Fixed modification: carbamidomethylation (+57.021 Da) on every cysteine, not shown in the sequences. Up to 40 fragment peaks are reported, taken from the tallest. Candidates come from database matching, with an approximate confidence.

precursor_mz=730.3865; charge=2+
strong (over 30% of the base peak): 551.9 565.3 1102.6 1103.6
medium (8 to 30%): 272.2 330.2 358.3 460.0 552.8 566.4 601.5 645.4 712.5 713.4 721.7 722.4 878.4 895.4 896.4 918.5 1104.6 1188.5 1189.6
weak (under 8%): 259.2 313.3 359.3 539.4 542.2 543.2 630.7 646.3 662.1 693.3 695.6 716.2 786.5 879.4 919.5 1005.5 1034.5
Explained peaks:
272.2,y2
565.3,y5
693.3,y6
918.5,y8
460.0,y8 2+
1005.5,y9
1102.6,y10
551.9,y10 2+
601.5,y11 2+
259.2,b3
358.3,b4
542.2,b6
895.4,b9
1188.5,b12
878.4,b9-NH3
330.2,a4
721.7,prec-H2O 2+
359.3,b4 13C
566.4,y5 13C
879.4,b9-NH3 13C
896.4,b9 13C
919.5,y8 13C
1103.6,y10 13C
1189.6,b12 13C
Likeliest peptide: SGNVPSPQQPPVPR, 0.99
Modified residues: none
Elemental formula: C63H102N20O20
Precursor error: +0.4 ppm
Share of listed intensity explained: 83%
Order not shown by the fragments: S1-N3, P7-Q8, P10-V12, P13-R14

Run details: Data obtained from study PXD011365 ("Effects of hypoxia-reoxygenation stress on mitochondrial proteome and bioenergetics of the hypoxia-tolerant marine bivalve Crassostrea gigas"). Source species: Magallana gigas. Sample conditions: material: gill mitochondria; extract: phosphoprotein-enriched mitochondrial proteins. The digestion used trypsin. Ion dissociation was performed by CID. Fragment masses are of low resolution, good to about 0.5 m/z.